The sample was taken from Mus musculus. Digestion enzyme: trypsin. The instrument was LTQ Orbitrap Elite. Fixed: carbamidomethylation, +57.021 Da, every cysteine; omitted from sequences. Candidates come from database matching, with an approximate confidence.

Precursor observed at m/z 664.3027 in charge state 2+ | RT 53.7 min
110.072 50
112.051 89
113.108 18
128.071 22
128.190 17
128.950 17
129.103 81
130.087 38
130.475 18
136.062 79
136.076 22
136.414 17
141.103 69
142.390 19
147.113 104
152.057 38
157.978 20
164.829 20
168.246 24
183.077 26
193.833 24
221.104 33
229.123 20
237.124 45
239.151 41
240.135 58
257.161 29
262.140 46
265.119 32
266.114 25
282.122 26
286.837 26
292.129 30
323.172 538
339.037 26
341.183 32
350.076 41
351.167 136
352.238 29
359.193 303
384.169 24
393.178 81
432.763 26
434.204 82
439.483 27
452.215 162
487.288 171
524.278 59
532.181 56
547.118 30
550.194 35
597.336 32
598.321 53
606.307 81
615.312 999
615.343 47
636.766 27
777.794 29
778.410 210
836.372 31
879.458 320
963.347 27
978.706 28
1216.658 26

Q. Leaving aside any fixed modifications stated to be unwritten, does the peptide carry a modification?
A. Yes - cyclisation to pyroglutamate on the N-terminus and phosphorylation on S3.

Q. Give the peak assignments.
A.
129.10	y1-H2O
130.09	y1-NH3
136.08	Y immonium
147.11	y1
183.08	b2
237.12	internal TY-CO
257.16	internal QK
262.14	y2
265.12	internal TY
292.13	internal YQ
341.18	y3-H2O
350.08	b3
351.17	b4-H3PO4
359.19	y3
393.18	internal TYQ
452.22	b5-H3PO4
487.29	y4
524.28	y9-H3PO4^2
532.18	b5-H2O
550.19	b5
597.34	y5-H2O
598.32	y5-NH3
615.31	p-H3PO4^2
615.34	y5
778.41	y6
879.46	y7

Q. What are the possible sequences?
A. [-17.0265]-QAS[+79.9663]VTYQKPDK (almost certain)

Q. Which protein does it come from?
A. Syndecan-3 (Sdc3, Q64519), residues 426 to 436.

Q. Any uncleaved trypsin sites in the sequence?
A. Zero.